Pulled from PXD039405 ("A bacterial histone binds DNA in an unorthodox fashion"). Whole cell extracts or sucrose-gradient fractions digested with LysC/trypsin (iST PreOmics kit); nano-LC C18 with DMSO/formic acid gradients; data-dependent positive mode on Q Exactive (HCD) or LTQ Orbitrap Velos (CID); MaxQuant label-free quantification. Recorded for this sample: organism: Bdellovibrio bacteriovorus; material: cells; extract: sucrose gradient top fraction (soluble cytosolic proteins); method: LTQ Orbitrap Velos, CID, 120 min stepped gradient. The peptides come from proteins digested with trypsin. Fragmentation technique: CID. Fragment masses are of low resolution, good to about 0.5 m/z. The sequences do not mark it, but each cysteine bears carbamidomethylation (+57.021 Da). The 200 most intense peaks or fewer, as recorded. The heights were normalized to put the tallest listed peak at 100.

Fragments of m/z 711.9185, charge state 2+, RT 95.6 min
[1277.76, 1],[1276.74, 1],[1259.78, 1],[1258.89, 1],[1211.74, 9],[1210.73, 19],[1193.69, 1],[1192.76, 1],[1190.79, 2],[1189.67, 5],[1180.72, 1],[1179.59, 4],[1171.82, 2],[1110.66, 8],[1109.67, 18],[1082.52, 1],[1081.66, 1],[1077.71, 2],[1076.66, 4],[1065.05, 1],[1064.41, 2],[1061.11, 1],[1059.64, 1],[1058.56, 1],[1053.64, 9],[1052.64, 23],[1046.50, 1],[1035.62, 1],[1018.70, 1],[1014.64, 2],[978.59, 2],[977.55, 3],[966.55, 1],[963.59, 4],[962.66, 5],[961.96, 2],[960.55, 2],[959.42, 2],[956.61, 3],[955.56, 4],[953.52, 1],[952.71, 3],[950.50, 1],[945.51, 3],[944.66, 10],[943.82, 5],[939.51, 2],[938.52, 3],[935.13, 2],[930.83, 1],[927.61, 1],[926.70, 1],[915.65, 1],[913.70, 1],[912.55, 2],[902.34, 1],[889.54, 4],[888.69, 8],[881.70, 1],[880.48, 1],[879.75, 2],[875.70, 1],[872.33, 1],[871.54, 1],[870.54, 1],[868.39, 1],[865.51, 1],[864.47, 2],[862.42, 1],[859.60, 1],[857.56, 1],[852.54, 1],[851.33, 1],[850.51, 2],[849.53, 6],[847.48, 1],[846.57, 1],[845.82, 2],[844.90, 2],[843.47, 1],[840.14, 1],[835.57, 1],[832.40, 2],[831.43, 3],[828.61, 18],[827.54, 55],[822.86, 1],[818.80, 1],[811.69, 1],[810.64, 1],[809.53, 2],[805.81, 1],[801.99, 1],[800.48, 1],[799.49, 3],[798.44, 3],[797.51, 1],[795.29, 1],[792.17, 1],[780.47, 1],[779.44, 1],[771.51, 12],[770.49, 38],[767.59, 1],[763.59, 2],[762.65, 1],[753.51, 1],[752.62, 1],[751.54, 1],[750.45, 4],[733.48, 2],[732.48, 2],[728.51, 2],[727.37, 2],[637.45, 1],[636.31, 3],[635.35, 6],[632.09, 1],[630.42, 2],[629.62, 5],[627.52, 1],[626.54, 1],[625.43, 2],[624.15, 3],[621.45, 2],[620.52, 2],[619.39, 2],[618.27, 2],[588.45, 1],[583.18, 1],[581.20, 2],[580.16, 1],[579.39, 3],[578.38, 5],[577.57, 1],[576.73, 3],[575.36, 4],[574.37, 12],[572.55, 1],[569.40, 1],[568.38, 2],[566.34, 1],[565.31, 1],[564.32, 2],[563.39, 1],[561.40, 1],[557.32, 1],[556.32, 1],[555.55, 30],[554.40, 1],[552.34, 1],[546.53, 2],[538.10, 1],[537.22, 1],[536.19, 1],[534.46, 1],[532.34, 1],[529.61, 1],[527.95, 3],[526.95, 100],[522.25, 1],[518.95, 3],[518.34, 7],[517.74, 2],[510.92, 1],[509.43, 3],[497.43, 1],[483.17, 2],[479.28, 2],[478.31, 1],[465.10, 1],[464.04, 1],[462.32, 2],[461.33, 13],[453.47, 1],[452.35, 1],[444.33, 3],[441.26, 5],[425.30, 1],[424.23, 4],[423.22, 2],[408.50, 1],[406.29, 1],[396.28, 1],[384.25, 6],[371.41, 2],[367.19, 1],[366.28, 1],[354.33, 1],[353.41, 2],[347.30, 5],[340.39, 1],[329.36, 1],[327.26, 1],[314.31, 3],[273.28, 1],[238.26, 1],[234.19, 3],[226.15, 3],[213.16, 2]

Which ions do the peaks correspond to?
234.19 [y_2 +SK] | 347.30 [y_3 +L] | 461.33 [y_4 +N] | 574.37 [y_5 +L] | 770.49 [y_7 +PV] | 827.54 [y_8 +G] | 955.56 [y_9 +Q] | 1052.64 [y_10 +P] | 526.95 [y_10 2+] | 1109.67 [y_11 +G] | 555.55 [y_11 2+] | 1210.73 [y_12 +T] | 314.31 [b_3 +IVT] | 750.45 [b_8] | 849.53 [b_9 +V] | 962.66 [b_10 +L] | 1076.66 [b_11 +N] | 1189.67 [b_12 +L] | 444.33 [y_4-NH3] | 938.52 [y_9-NH3] | 353.41 [b_4-H2O] | 578.38 [b_6-H2O] | 635.35 [b_7-H2O] | 732.48 [b_8-H2O] | 831.43 [b_9-H2O] | 944.66 [b_10-H2O] | 1171.82 [b_12-H2O] | 462.32 [y_4 M+1] | 575.36 [y_5 M+1] | 751.54 [b_8 M+1] | 771.51 [y_7 M+1] | 828.61 [y_8 M+1] | 850.51 [b_9 M+1] | 939.51 [y_9-NH3 M+1] | 956.61 [y_9 M+1] | 963.59 [b_10 M+1] | 1053.64 [y_10 M+1] | 1077.71 [b_11 M+1] | 1110.66 [y_11 M+1] | 1190.79 [b_12 M+1] | 1211.74 [y_12 M+1]

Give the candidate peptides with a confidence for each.
IVTGPQGPVLNLSK
Est. probability: 99%
Not ruled out: n/a

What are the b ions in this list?
b3, b8, b9, b10, b11 and b12.